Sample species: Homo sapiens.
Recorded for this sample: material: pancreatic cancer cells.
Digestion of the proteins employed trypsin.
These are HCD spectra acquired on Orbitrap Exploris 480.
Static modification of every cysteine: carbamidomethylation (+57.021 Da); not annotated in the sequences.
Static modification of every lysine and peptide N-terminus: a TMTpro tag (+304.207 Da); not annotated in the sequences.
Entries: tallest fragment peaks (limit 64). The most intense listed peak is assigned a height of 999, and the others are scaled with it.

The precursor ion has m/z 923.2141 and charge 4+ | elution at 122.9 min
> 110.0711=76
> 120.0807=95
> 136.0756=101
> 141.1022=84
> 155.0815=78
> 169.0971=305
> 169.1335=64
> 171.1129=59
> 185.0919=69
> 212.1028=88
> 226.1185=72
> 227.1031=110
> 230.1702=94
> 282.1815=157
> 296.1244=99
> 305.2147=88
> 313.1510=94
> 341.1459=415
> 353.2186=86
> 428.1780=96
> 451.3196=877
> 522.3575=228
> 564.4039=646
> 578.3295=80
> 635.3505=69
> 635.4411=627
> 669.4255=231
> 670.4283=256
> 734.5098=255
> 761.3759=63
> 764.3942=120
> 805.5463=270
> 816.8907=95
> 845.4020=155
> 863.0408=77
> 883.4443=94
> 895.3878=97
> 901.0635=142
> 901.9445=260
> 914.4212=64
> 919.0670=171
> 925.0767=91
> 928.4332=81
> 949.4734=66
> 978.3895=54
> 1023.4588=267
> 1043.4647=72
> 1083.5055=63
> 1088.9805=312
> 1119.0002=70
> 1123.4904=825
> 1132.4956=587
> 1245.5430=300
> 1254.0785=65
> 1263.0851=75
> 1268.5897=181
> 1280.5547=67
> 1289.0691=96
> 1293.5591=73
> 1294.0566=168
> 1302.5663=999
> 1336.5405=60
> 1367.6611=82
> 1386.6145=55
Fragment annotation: 451.3196 y1 +K, 564.4039 y2 +I, 635.4411 y3 +A, 734.5098 y4 +V, 805.5463 y5 +A, 578.3295 b2 +CI, 635.3505 b3 +G, 764.3942 b4 +E, 949.4734 b6 +GQ, 1268.5897 b9 +FGD, 1367.6611 b10 +V, 816.8907 b12²⁺ +HQ, 845.4020 b13²⁺ +G, 901.9445 b14²⁺ +I, 1023.4588 b15²⁺ +Y[+79.9663], 1088.9805 b16²⁺ +M, 1132.4956 b17²⁺ +S, 1245.5430 b19²⁺ +PE, 1302.5663 b20²⁺ +N, 1386.6145 b22²⁺ +PA, 1123.4904 b17-H2O²⁺, 1293.5591 b20-H2O²⁺, 1294.0566 b20-NH3²⁺, 141.1022 int(PA-CO), 169.0971 int(PA), 171.1129 int(IG), 185.0919 int(SP), 212.1028 int(NP), 227.1031 int(PE), 282.1815 int(PAL), 341.1459 int(PEN), 353.2186 int(PALA), 428.1780 int(SPEN), 110.0711 imm H, 120.0807 imm F, 136.0756 imm Y, 305.2147 intact tag
Leading candidate: CIGEGQFGDVHQGIY[+79.9663]MSPENPALAVAIK (0.99)
Monoisotopic mass: 3688.8280 Da
Mass error: -0.2 ppm
Explained intensity: 77%
Measured neutral mass: 3688.827 Da